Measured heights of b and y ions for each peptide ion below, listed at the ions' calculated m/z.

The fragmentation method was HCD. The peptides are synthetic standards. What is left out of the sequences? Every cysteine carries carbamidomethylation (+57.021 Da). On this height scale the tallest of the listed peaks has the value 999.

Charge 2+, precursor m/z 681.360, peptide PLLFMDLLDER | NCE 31
175.12 60 y1
211.14 899 b2
304.16 370 y2
324.23 400 b3
419.19 60 y3
471.30 140 b4
532.27 80 y4
576.29 20 y9²⁺
602.34 40 b5
645.36 170 y5
717.36 60 b6
760.38 300 y6
830.45 30 b7
891.42 569 y7
943.53 10 b8
1038.49 999 y8
1058.56 50 b9
1151.58 939 y9
1264.66 180 y10

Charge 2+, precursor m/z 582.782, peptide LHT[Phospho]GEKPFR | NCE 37
175.12 110 y1
251.15 999 b2
419.24 170 y3
526.24 70 y8²⁺
547.34 200 y4
676.38 40 y5
733.40 519 y6

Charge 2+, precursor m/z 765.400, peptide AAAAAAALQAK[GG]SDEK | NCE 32
143.08 350 b2
147.11 90 y1
214.12 999 b3
276.16 120 y2
285.16 839 b4
356.19 699 b5
391.18 40 y3
427.23 500 b6
478.21 310 y4
498.27 250 b7
611.35 70 b8
720.35 400 y5
791.39 699 y6
919.45 559 y7
1032.53 759 y8
1103.57 969 y9
1174.61 849 y10
1245.64 500 y11
1316.68 140 y12

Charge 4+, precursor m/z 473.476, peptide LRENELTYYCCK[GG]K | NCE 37
147.11 90 y1
257.14 10 b4²⁺
270.19 70 b2
321.66 40 b5²⁺
355.16 20 y4²⁺
389.25 170 y2
399.24 50 b3
428.73 20 b7²⁺
436.69 40 y5²⁺
513.28 390 b4
518.22 10 y6²⁺
549.28 200 y3
625.29 80 y8²⁺
642.32 999 b5
709.31 290 y4
755.40 100 b6
856.45 20 b7
872.38 260 y5
1035.44 20 y6

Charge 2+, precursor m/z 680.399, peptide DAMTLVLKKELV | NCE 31
187.07 609 b2
231.17 450 y2
318.11 569 b3
419.16 999 b4
488.31 460 y4
521.85 839 y9²⁺
532.24 440 b5
565.32 260 b10²⁺
587.37 619 y10²⁺
616.40 529 y5
621.86 420 b11²⁺
622.89 240 y11²⁺
631.31 350 b6
729.49 849 y6
828.56 909 y7
941.64 539 y8
1042.69 420 y9
1129.63 220 b10

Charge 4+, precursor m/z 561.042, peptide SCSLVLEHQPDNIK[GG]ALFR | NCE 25
175.12 50 y1
248.07 500 b2
322.19 120 y2
335.10 80 b3
374.73 200 y5²⁺
431.27 130 y6²⁺
435.27 190 y3
448.19 50 b4
463.72 10 b8²⁺
484.93 20 y11³⁺
488.29 80 y7²⁺
506.31 669 y4
527.75 20 b9²⁺
527.94 20 y12³⁺
547.25 60 b5
565.64 110 y13³⁺
579.29 40 b14³⁺
594.33 140 y9²⁺
598.66 250 y14³⁺
633.79 40 b11²⁺
636.35 150 y15³⁺
658.36 20 y10²⁺
665.37 999 y16³⁺
690.81 140 b12²⁺
718.71 80 y17³⁺
726.89 80 y11²⁺
747.36 80 b13²⁺
748.45 280 y5
789.38 10 b7
791.41 70 y12²⁺
847.95 200 y13²⁺
861.53 20 y6
897.49 180 y14²⁺
926.44 10 b8
1054.50 20 b9
1187.65 30 y9
1380.62 10 b12

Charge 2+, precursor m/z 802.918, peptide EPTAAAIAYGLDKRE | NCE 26
304.16 59 y2
399.19 118 b4
432.26 705 y3
470.22 176 b5
541.26 353 b6
547.28 118 y4
568.31 118 y10²⁺
603.83 118 y11²⁺
639.35 118 y12²⁺
654.35 235 b7
660.37 59 y5
689.87 235 y13²⁺
717.39 470 y6
725.38 176 b8
729.39 176 b14²⁺
738.40 529 y14²⁺
880.45 529 y7
888.45 59 b9
951.49 999 y8
1064.57 529 y9
1135.61 529 y10
1173.58 118 b12
1206.65 294 y11
1277.68 118 y12
1378.73 59 y13

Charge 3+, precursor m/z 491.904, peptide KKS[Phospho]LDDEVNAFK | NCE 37
129.10 859 b2²⁺
147.11 659 y1
183.11 220 y3²⁺
240.13 30 y4²⁺
257.20 210 b2
289.67 20 y5²⁺
294.18 999 y2
365.22 440 y3
384.17 100 b6²⁺
448.69 80 b7²⁺
479.26 869 y4
498.23 30 b8²⁺
578.33 500 y5
652.31 190 b5
707.37 140 y6
767.33 70 b6
822.40 110 y7
896.38 130 b7
937.43 30 y8
995.44 30 b8

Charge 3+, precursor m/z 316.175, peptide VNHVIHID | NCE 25
134.04 60 y1
247.13 130 y2
350.70 60 b6²⁺
351.18 70 b3
367.20 150 y6²⁺
384.19 70 y3
424.22 999 y7²⁺
450.25 20 b4
497.27 70 y4
563.33 40 b5
596.34 120 y5
700.39 20 b6

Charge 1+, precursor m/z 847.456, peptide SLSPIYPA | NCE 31
187.11 999 y2
201.12 280 b2
288.16 250 b3
350.17 659 y3
385.21 270 b4
498.29 250 b5
661.36 220 b6